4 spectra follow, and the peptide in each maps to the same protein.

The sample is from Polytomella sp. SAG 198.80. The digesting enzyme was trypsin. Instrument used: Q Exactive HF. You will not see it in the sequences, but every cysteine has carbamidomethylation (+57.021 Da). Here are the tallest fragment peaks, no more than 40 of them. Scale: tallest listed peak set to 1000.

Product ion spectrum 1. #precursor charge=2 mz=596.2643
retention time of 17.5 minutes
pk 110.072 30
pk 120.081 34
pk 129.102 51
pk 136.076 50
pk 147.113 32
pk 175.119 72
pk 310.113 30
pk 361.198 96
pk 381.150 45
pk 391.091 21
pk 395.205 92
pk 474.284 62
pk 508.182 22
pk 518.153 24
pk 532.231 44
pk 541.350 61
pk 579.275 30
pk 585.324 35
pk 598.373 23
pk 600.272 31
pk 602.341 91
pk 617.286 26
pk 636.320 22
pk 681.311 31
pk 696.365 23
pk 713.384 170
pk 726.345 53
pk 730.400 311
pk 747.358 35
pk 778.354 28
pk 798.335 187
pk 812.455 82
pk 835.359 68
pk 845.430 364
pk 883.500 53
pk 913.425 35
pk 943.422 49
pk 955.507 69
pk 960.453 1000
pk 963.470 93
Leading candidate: ACDDQQLWR [confident, 99%]
Assigned peaks:
pk 110.072 30 "?"
pk 120.081 34 "?"
pk 129.102 51 "?"
pk 136.076 50 "?"
pk 147.113 32 "?"
pk 175.119 72 "y1+"
pk 310.113 30 "?"
pk 361.198 96 "y2+"
pk 381.150 45 "?"
pk 391.091 21 "int(CDD)"
pk 395.205 92 "?"
pk 474.284 62 "y3+"
pk 508.182 22 "?"
pk 518.153 24 "?"
pk 532.231 44 "?"
pk 541.350 61 "?"
pk 579.275 30 "?"
pk 585.324 35 "?"
pk 598.373 23 "?"
pk 600.272 31 "?"
pk 602.341 91 "y4+"
pk 617.286 26 "?"
pk 636.320 22 "?"
pk 681.311 31 "?"
pk 696.365 23 "?"
pk 713.384 170 "?"
pk 726.345 53 "?"
pk 730.400 311 "y5+"
pk 747.358 35 "?"
pk 778.354 28 "?"
pk 798.335 187 "?"
pk 812.455 82 "?"
pk 835.359 68 "?"
pk 845.430 364 "y6+"
pk 883.500 53 "?"
pk 913.425 35 "?"
pk 943.422 49 "y7-NH3+"
pk 955.507 69 "?"
pk 960.453 1000 "y7+"
pk 963.470 93 "?"

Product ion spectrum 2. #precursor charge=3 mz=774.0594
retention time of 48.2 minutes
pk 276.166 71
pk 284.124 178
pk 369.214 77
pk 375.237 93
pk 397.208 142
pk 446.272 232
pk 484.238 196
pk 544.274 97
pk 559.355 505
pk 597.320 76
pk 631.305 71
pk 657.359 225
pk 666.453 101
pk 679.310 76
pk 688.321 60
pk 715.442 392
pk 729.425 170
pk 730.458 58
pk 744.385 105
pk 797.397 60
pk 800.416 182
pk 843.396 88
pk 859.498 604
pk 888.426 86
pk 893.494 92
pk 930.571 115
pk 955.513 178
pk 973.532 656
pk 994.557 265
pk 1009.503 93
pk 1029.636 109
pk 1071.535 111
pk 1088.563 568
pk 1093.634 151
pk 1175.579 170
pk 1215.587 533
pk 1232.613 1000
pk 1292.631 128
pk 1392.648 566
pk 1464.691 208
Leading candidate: ISPDAIFLACGSDNSGGVLAVTR [confident, 99%]
Assigned peaks:
pk 276.166 71 "y2+"
pk 284.124 178 "int(PDA)"
pk 369.214 77 "?"
pk 375.237 93 "y3+"
pk 397.208 142 "int(PDAI)"
pk 446.272 232 "y4+"
pk 484.238 196 "b5+"
pk 544.274 97 "int(PDAIF)"
pk 559.355 505 "y5+"
pk 597.320 76 "b6+"
pk 631.305 71 "?"
pk 657.359 225 "int(PDAIFL)"
pk 666.453 101 "?"
pk 679.310 76 "?"
pk 688.321 60 "y14-NH3++"
pk 715.442 392 "y7+"
pk 729.425 170 "?"
pk 730.458 58 "?"
pk 744.385 105 "b7+"
pk 797.397 60 "?"
pk 800.416 182 "?"
pk 843.396 88 "?"
pk 859.498 604 "y9+"
pk 888.426 86 "?"
pk 893.494 92 "?"
pk 930.571 115 "?"
pk 955.513 178 "y10-H2O+"
pk 973.532 656 "y10+"
pk 994.557 265 "?"
pk 1009.503 93 "?"
pk 1029.636 109 "?"
pk 1071.535 111 "y11-NH3+"
pk 1088.563 568 "b10+"
pk 1093.634 151 "?"
pk 1175.579 170 "y12+"
pk 1215.587 533 "y13-NH3+"
pk 1232.613 1000 "b12+"
pk 1292.631 128 "?"
pk 1392.648 566 "y14+"
pk 1464.691 208 "?"

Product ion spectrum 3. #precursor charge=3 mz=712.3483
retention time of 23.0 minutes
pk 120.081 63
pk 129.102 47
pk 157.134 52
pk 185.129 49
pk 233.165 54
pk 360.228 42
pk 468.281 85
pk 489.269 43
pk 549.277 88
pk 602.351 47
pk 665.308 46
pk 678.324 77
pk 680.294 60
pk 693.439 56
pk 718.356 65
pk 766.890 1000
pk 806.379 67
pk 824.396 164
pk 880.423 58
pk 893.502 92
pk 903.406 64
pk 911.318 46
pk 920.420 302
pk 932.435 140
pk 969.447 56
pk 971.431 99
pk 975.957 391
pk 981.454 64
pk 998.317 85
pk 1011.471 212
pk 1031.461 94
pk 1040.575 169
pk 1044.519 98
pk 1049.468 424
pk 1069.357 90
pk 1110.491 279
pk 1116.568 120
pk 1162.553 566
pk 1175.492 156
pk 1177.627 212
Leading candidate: IASSEDPEEHFKYIEAAAK [confident, 99%]
Assigned peaks:
pk 120.081 63 "F immonium"
pk 129.102 47 "y1-H2O+"
pk 157.134 52 "a2+"
pk 185.129 49 "b2+"
pk 233.165 54 "?"
pk 360.228 42 "y4+"
pk 468.281 85 "?"
pk 489.269 43 "y5+"
pk 549.277 88 "?"
pk 602.351 47 "y6+"
pk 665.308 46 "?"
pk 678.324 77 "?"
pk 680.294 60 "?"
pk 693.439 56 "?"
pk 718.356 65 "y12++"
pk 766.890 1000 "y13++"
pk 806.379 67 "?"
pk 824.396 164 "y14++"
pk 880.423 58 "y15-NH3++"
pk 893.502 92 "y8+"
pk 903.406 64 "?"
pk 911.318 46 "?"
pk 920.420 302 "?"
pk 932.435 140 "y16++"
pk 969.447 56 "?"
pk 971.431 99 "?"
pk 975.957 391 "y17++"
pk 981.454 64 "?"
pk 998.317 85 "?"
pk 1011.471 212 "y18++"
pk 1031.461 94 "?"
pk 1040.575 169 "y9+"
pk 1044.519 98 "?"
pk 1049.468 424 "?"
pk 1069.357 90 "?"
pk 1110.491 279 "?"
pk 1116.568 120 "?"
pk 1162.553 566 "?"
pk 1175.492 156 "?"
pk 1177.627 212 "y10+"
Apparently also in the isolation window: FIIENQETICR (2+), giving 549.28 is y4+, 678.32 is y5+, 806.38 is y6+, 920.42 is y7+, 1049.47 is y8+, 1162.55 is y9+

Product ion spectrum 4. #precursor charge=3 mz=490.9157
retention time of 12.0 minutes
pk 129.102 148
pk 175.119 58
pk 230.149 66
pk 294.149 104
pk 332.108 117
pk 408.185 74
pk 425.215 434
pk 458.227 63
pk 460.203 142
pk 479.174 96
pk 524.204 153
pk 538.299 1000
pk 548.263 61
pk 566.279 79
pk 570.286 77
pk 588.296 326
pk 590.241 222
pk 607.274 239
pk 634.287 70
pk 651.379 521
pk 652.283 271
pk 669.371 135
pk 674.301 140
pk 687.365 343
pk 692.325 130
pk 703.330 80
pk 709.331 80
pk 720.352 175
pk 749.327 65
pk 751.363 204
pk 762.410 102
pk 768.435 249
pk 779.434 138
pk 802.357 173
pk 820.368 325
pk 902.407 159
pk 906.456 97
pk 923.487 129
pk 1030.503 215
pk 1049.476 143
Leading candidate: APNHQGSQIISYR [probable, 90%]
Assigned peaks:
pk 129.102 148 "?"
pk 175.119 58 "y1+"
pk 230.149 66 "?"
pk 294.149 104 "?"
pk 332.108 117 "?"
pk 408.185 74 "y3-NH3+"
pk 425.215 434 "y3+"
pk 458.227 63 "b9-H2O++"
pk 460.203 142 "?"
pk 479.174 96 "?"
pk 524.204 153 "?"
pk 538.299 1000 "y4+"
pk 548.263 61 "b5+"
pk 566.279 79 "?"
pk 570.286 77 "?"
pk 588.296 326 "?"
pk 590.241 222 "?"
pk 607.274 239 "?"
pk 634.287 70 "?"
pk 651.379 521 "y5+"
pk 652.283 271 "?"
pk 669.371 135 "?"
pk 674.301 140 "b7-H2O+"
pk 687.365 343 "?"
pk 692.325 130 "b7+"
pk 703.330 80 "?"
pk 709.331 80 "?"
pk 720.352 175 "?"
pk 749.327 65 "?"
pk 751.363 204 "?"
pk 762.410 102 "y6-NH3+"
pk 768.435 249 "?"
pk 779.434 138 "y6+"
pk 802.357 173 "b8-H2O+"
pk 820.368 325 "b8+"
pk 902.407 159 "?"
pk 906.456 97 "y8-NH3+"
pk 923.487 129 "y8+"
pk 1030.503 215 "?"
pk 1049.476 143 "?"

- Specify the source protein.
  Clathrin heavy chain (PPAR00522_LOCUS12783, A0A7S0V4E8, Polytomella parva).